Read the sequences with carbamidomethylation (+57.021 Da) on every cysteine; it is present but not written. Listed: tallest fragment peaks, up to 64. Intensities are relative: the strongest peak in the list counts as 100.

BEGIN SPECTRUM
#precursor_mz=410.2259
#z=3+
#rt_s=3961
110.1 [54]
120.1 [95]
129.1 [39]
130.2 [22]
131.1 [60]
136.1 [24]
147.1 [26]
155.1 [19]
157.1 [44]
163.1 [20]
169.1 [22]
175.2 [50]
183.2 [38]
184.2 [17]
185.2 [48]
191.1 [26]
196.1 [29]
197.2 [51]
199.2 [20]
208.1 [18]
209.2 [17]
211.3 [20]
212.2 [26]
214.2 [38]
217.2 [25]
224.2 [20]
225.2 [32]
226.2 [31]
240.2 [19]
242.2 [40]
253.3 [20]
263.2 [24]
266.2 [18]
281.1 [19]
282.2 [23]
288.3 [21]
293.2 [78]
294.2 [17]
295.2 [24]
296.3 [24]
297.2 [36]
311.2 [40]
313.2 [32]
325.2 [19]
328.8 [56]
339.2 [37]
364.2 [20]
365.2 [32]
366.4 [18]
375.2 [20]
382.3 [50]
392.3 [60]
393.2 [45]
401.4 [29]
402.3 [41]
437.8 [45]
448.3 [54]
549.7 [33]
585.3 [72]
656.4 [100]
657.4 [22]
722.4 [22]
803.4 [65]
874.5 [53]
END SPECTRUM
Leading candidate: LQIAFAHCLR
Chance of being right: 0.99
Modifications: only the fixed ones | Precursor error: +1.0 ppm | Cleavages seen: 8 of 9 | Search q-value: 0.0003 | Observed mass: 1227.656 Da
Assigned peaks: imm(H) at 110.1, imm(F) at 120.1, y1-18 at 157.1, y1 at 175.2, a2 at 214.2, b2-18 at 224.2, b2 at 242.2, y2 at 288.3, y5^2 at 328.8, y6^2 at 402.3, y7^2 at 437.8, y3 at 448.3, y4 at 585.3, y5 at 656.4, y5 isotope at 657.4, y6 at 803.4, y7 at 874.5

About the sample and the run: Derived from Salmonella phage SPN3US. Experimental condition: material: cells; medium: M9CA medium with glucose. Proteins were digested with trypsin. The mass spectrometer used for acquisition was Orbitrap Fusion Lumos. MS2 resolution: low (0.5 m/z tolerance).